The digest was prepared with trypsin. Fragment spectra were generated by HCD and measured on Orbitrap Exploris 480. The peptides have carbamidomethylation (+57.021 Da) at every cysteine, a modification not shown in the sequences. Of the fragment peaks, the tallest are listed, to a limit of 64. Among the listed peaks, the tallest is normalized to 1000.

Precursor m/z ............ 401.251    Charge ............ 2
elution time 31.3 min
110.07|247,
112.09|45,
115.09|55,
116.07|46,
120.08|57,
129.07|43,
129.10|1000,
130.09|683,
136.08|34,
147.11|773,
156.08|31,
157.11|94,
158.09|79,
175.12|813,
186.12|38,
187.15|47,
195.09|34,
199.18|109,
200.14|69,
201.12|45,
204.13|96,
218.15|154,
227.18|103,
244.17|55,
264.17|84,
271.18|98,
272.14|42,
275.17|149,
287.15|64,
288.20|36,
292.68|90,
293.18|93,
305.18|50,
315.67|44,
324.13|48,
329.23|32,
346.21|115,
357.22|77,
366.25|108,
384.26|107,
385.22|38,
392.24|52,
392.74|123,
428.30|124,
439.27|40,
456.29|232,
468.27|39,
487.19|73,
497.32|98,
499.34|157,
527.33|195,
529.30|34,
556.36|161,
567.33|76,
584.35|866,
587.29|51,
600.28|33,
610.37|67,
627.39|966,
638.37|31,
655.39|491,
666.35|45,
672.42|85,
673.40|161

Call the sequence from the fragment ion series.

The precursor appears at m/z 401.251 with charge 2+; its neutral mass is 800.487 Da.

We read the y series from the C-terminus, starting from water plus a proton (19.018):
y1 147.11: +128.09 = K
y2 218.15: +71.04 = A
y3 275.17: +57.02 = G
y4 346.21: +71.04 = A
Delta mass, final y ion to intact peptide (MH+): 455.28 = a stretch of undetermined residues

b series, reading in from the N-terminus, initial value a proton (1.007):
b 357.22: +356.21 = a stretch of undetermined residues
b 456.29: +99.07 = V
b 527.33: +71.04 = A
b 584.35: +57.02 = G
b 655.39: +71.04 = A
The gap from the last b ion to the whole peptide (MH+, less water) is 128.09, which corresponds to K

Putting the steps together: <356.21>VAGAK. This is not a full sequence.

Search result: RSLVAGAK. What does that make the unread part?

RSL weighs 356.217, for the gap of 356.21.
The peptide's calculated mass is 800.487 Da.

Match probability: 0.99
Explained peaks:
112.09 immonium R-NH3
129.07 int(AG)
129.10 y1-H2O
130.09 y1-NH3
147.11 y1
200.14 y2-H2O
201.12 y2-NH3
218.15 y2
264.17 b5++
275.17 y3
292.68 b6++
329.23 a3
346.21 y4
357.22 b3
392.24 p-H2O++
392.74 p-NH3++
428.30 a4
439.27 b4-NH3
456.29 b4
499.34 a5
527.33 b5
556.36 a6
567.33 b6-NH3
584.35 b6
627.39 a7
638.37 b7-NH3
655.39 b7